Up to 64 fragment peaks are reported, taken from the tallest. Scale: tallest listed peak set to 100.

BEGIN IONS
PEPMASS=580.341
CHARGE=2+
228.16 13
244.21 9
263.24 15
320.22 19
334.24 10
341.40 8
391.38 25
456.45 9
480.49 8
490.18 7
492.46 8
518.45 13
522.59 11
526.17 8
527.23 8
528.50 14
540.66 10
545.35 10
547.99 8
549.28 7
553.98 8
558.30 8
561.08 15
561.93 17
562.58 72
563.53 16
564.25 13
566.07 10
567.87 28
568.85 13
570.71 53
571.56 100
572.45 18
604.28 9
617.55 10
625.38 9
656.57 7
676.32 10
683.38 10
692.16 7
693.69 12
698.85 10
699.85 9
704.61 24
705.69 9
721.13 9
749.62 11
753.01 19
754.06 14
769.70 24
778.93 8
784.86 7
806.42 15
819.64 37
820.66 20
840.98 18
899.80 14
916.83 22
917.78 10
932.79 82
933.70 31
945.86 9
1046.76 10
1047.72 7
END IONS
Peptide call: INLDSLLFPK
Confidence: confident
Molecular formula: C55H90N12O15
Theoretical neutral mass: 1158.6649 Da
Share of listed intensity explained: 42%
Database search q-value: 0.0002
Residues whose order the peaks leave open: P9-K10
Annotation: 244.21 y2, 391.38 y3, 617.55 y5, 704.61 y6, 819.64 y7, 932.79 y8, 1046.76 y9, 228.16 b2, 341.40 b3, 456.45 b4, 656.57 b6, 769.70 b7, 916.83 b8, 571.56 precursor-H2O^2, 705.69 y6 13C, 820.66 y7 13C, 917.78 b8 13C, 933.70 y8 13C, 1047.72 y9 13C

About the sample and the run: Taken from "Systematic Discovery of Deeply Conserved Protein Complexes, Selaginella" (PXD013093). organism=Selaginella moellendorffii. Sample conditions: run type: fraction series; material: green tissue; extract: native protein extract, size exclusion chromatography; fraction: SEC fraction 04. Protein digestion was performed with trypsin. Tandem mass spectra were obtained on Orbitrap Fusion Lumos. Fragment m/z values are accurate only to about 0.5.